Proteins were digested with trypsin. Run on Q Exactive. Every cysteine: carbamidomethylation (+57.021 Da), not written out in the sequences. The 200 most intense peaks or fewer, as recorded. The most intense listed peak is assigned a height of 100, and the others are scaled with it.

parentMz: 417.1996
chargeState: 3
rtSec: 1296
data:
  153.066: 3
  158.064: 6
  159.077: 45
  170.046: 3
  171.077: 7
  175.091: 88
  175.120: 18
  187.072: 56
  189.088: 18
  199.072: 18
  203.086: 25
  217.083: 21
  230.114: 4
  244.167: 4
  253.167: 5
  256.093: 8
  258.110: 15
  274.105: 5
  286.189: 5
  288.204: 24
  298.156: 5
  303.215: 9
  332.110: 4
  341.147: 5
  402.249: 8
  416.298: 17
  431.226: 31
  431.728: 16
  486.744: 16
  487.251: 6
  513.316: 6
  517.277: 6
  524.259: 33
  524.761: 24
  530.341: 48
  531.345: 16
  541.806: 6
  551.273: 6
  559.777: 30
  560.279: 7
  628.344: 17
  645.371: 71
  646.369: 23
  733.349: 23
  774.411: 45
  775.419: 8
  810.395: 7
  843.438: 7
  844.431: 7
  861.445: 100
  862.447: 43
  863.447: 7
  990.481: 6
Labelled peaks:
* 303.22 = y2 +RK
* 530.34 = y4 +NL
* 645.37 = y5 +D
* 774.41 = y6 +E
* 861.45 = y7 +S
* 431.23 = y7 2+
* 990.48 = y8 +E
* 524.26 = y9 2+ +G
* 559.78 = y10 2+ +A
* 203.09 = b2 +MA
* 286.19 = y2-NH3
* 513.32 = y4-NH3
* 628.34 = y5-NH3
* 843.44 = y7-H2O
* 486.74 = y8-H2O 2+
* 175.09 = a2
* 159.08 = int GE-CO
* 187.07 = int GE
* 189.09 = int ES-CO
* 199.07 = int ES-H2O
* 217.08 = int ES
* 256.09 = int GES-H2O
* 258.11 = int AGE
* 274.11 = int GES
* 332.11 = int SED
* 431.73 = y7 2+ M+1
* 524.76 = y9 2+ M+1
* 531.35 = y4 M+1
* 560.28 = y10 2+ M+1
* 646.37 = y5 M+1
* 775.42 = y6 M+1
* 862.45 = y7 M+1
* 863.45 = y7 M+2
Peptide matches:
  MAGESEDNLRK - 99%
Matched intensity: 84%
Backbone bonds with an ion: 8 of 10
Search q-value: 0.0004
Neutral mass: 1248.577 Da